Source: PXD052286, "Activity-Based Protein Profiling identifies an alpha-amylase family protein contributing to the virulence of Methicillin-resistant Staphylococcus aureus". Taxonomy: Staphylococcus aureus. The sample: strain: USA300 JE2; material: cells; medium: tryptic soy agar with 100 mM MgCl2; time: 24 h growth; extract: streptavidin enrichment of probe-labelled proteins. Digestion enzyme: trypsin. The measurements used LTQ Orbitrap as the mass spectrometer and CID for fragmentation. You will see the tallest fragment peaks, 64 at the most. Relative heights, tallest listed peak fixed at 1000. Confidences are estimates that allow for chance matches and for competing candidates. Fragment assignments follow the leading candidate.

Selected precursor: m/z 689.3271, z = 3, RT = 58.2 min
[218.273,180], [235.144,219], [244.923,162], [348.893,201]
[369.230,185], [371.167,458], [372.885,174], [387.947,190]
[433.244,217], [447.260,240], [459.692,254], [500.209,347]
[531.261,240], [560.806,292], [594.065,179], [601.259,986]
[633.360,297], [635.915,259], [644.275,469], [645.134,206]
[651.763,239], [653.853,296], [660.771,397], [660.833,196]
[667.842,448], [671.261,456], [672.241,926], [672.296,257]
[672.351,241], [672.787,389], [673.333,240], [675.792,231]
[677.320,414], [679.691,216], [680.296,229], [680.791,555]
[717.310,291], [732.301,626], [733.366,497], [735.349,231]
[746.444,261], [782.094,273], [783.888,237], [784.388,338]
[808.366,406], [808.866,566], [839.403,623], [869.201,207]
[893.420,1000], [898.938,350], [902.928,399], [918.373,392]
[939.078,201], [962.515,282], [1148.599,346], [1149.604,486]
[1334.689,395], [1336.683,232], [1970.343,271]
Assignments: 235.144 a2, 371.167 y4, 433.244 b4, 459.692 y8 2+, 500.209 y5, 601.259 y6, 633.360 b6, 651.763 y11-H2O 2+, 660.771 y11 2+, 717.310 y12 2+, 732.301 y7, 746.444 b7, 808.366 y14-H2O 2+, 808.866 y14-H2O 2+ isotope, 893.420 y16-H2O 2+, 918.373 y8, 962.515 b9, 1148.599 b10, 1149.604 b10 isotope, 1334.689 b11
Candidate sequences:
- VYGLTVLDTWWMTETGGH [near certain, 99%]
Monoisotopic mass: 2064.9615 Da
Precursor mass error: -1.0 ppm
Share of listed intensity explained: 42%
Cleavages seen: 9 of 17
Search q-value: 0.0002
Precursor neutral mass: 2064.959 Da
Order taken from the database: V1-L4, T5-V6, D8-T9, T15-H18